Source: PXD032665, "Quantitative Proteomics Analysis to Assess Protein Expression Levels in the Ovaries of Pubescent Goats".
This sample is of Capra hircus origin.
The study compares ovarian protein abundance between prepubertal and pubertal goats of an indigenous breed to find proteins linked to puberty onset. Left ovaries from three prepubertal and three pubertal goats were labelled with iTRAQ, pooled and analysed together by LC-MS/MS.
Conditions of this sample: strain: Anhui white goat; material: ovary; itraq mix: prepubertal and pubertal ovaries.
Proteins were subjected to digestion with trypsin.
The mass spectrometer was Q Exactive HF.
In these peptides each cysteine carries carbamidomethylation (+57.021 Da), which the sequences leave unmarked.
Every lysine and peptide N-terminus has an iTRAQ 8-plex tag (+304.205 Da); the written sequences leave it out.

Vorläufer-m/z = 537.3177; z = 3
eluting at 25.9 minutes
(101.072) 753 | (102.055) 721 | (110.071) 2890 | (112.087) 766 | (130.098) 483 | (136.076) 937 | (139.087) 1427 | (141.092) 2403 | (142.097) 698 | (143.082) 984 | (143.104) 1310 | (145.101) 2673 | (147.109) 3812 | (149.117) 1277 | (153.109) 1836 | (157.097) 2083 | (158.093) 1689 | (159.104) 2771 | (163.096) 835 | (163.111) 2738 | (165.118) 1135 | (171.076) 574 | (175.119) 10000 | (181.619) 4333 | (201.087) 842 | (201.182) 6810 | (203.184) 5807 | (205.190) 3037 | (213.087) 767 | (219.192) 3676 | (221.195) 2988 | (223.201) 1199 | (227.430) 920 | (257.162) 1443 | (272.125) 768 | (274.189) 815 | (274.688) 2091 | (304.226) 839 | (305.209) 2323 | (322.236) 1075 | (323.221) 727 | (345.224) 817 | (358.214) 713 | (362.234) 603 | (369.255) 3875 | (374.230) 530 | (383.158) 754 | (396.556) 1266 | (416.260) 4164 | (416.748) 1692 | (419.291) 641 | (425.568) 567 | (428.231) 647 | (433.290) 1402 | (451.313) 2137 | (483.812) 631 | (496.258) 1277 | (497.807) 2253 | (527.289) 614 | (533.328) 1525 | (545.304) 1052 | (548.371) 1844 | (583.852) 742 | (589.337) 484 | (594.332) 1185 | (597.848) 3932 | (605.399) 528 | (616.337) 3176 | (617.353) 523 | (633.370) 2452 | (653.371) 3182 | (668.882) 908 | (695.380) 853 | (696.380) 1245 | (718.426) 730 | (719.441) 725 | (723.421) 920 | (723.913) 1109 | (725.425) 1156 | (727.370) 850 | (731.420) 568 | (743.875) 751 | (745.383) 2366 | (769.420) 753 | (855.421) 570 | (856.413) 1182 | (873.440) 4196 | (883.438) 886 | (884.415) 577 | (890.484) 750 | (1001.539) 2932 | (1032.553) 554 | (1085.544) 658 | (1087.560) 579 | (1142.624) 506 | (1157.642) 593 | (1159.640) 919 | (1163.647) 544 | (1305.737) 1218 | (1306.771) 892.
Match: KQEAEAAVR
Probability correct: 0.99
Formula: C55[13C]14H120N20[15N]2O21; Theoretical neutral mass: 1608.9409 Da; Precursor error: -6.0 ppm; Cleavages seen: 8 of 8; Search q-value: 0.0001; Residues whose order the peaks leave open: none
Fragment assignments: 101.072 = immonium Q | 102.055 = immonium E | 112.087 = immonium R-NH3 | 158.093 = y1-NH3 | 175.119 = y1 | 257.162 = y2-NH3 | 272.125 = int AEA | 274.189 = y2 | 305.209 = cleaved tag | 345.224 = y3 | 369.255 = b1++ | 416.260 = y4 | 433.290 = b2++ | 497.807 = b3++ | 527.289 = y5-H2O | 533.328 = b4++ | 545.304 = y5 | 589.337 = b5-NH3++ | 597.848 = b5++ | 616.337 = y6 | 633.370 = b6++ | 668.882 = b7++ | 718.426 = b8++ | 727.370 = y7-H2O | 745.383 = y7 | 855.421 = y8-H2O | 856.413 = y8-NH3 | 873.440 = y8